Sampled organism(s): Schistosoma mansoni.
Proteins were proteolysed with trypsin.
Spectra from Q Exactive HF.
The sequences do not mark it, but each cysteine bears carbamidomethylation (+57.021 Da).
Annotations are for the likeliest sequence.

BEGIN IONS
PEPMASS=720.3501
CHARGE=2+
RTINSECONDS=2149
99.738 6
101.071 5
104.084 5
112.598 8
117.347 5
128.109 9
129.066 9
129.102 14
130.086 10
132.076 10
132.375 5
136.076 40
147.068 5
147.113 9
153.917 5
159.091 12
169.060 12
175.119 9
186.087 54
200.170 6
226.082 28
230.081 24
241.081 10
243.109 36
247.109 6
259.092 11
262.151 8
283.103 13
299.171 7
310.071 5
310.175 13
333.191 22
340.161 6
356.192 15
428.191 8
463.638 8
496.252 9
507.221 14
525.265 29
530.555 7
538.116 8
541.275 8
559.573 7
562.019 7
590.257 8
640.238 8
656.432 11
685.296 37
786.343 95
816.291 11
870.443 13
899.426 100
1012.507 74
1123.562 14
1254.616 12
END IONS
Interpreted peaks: y1 = 147.11, y2 = 310.18, y5 = 525.27, y6 = 685.30, y7 = 786.34, y8 = 899.43, y9 = 1012.51, y11 = 1254.62, b2 = 186.09, b4 = 428.19, b5 = 541.28, y1-H2O = 129.10, y1-NH3 = 130.09, b2-NH3 = 169.06, b3-NH3 = 283.10, internal-GA = 129.07, internal-QN = 243.11, internal-NQL = 356.19, imm. Q = 101.07, imm. Y = 136.08
Match: GQNQLITCSGAYK [high]
Molecular formula: C60H98N18O21S
Theoretical neutral mass: 1438.6875 Da
Matched intensity: 64%
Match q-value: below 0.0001
Order not fixed by the main ion series: G1-Q2, N3-Q4, S9-A11